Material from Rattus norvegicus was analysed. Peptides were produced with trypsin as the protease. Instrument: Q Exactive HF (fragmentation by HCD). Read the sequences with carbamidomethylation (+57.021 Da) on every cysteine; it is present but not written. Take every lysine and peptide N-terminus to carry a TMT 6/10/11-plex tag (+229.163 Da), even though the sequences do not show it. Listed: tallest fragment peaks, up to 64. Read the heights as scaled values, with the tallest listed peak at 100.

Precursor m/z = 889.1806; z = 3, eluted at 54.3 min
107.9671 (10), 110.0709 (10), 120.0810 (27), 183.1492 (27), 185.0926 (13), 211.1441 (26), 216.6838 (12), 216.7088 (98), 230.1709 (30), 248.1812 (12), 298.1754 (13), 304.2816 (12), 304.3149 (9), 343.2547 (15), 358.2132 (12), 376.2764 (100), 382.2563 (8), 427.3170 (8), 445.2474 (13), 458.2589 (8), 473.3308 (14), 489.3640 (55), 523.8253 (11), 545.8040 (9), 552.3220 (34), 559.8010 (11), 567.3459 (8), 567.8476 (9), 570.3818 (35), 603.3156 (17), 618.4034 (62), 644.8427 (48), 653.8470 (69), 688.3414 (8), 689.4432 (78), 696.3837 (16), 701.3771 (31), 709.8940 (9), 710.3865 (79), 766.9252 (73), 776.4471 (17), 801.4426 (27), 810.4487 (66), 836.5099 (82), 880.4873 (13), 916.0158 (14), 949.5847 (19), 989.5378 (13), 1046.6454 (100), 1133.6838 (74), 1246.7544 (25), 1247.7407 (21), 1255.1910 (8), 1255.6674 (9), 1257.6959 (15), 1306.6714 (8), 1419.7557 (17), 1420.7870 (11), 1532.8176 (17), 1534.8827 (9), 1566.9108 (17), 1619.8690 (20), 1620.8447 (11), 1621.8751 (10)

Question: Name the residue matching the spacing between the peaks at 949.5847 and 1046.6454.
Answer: A gap of 97.0607 fits proline (P), residue mass 97.0528.

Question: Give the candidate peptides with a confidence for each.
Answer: RPFSQCLSTIISPLFAELK (confident)

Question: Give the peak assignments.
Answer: 120.0810 [imm F] | 183.1492 [PL-CO internal] | 185.0926 [SP internal] | 211.1441 [PL internal] | 230.1709 [cleaved tag] | 298.1754 [ISP internal] | 358.2132 [PLF internal] | 376.2764 [y1] | 445.2474 [SPLF internal] | 489.3640 [y2] | 523.8253 [y7^2] | 559.8010 [b7^2] | 567.3459 [y8^2] | 567.8476 [y8^2+i] | 603.3156 [b8^2] | 618.4034 [y3] | 644.8427 [b9-H2O^2] | 653.8470 [b9^2] | 689.4432 [y4] | 701.3771 [b10-H2O^2] | 710.3865 [b10^2] | 766.9252 [b11^2] | 801.4426 [b12-H2O^2] | 810.4487 [b12^2] | 836.5099 [y5] | 949.5847 [y6] | 1046.6454 [y7] | 1133.6838 [y8] | 1246.7544 [y9] | 1306.6714 [b9] | 1419.7557 [b10] | 1532.8176 [b11] | 1619.8690 [b12]